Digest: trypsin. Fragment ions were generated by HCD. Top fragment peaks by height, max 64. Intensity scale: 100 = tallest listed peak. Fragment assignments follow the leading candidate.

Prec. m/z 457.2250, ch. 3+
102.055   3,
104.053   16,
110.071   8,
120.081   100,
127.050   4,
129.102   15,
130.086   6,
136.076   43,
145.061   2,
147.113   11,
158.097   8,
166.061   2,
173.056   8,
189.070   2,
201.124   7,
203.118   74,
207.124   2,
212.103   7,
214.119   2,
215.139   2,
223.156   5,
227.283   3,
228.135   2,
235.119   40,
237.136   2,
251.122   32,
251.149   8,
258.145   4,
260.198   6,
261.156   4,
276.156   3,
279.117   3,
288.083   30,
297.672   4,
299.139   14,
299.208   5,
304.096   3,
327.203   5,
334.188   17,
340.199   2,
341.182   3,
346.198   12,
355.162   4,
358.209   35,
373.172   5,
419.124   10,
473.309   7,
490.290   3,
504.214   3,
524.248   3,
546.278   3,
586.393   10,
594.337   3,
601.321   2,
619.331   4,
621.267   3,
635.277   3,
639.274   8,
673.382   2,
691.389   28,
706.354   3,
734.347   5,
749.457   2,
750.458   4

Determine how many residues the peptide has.
Peptide length = 12 residues.

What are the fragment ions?
- Imm-M, 104.053
- Imm-H, 110.071
- Imm-F, 120.081
- y_1-H2O, 129.102
- y_1-NH3, 130.086
- y_1, 147.113
- a_2, 251.122
- y_2, 261.156
- b_2, 279.117
- int GDD, 288.083
- y_5^2+, 297.672
- int MGD, 304.096
- int PHV, 334.188
- y_3-H2O, 340.199
- y_3-NH3, 341.182
- y_6^2+, 346.198
- y_3, 358.209
- int MGDD, 419.124
- y_10^2+, 546.278
- y_5, 594.337
- y_6, 691.389

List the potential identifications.
FMGDDIPHVPNK, 99%

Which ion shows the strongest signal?
For m/z 120.081, the assignment is Imm-F: the immonium ion of phenylalanine.

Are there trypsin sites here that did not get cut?
None present.